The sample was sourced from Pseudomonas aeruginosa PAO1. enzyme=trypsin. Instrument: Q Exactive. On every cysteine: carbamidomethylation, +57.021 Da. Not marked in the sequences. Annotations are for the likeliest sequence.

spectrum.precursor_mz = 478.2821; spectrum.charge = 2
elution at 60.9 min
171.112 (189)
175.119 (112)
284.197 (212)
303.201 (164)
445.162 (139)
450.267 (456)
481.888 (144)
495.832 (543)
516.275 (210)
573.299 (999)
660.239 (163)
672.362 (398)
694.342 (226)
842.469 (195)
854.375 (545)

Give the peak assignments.
y6: 516.275
y7: 573.299
y8: 672.362
y10: 842.469
b2: 171.112
b3: 284.197

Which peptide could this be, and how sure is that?
IGLVGPSGAGK
Probability correct: 99%

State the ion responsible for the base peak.
The ion y7 accounts for m/z 573.299: the last 7 residues (GPSGAGK), charge 1+.

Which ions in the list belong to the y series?
y6, y7, y8 and y10.

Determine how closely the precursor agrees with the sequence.
Since the calculated m/z is 478.2822, the error works out to -0.2 ppm.

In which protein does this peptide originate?
Probable ATP-binding/permease fusion ABC transporter (PA3228, Q9HZ12), residues 391 to 401.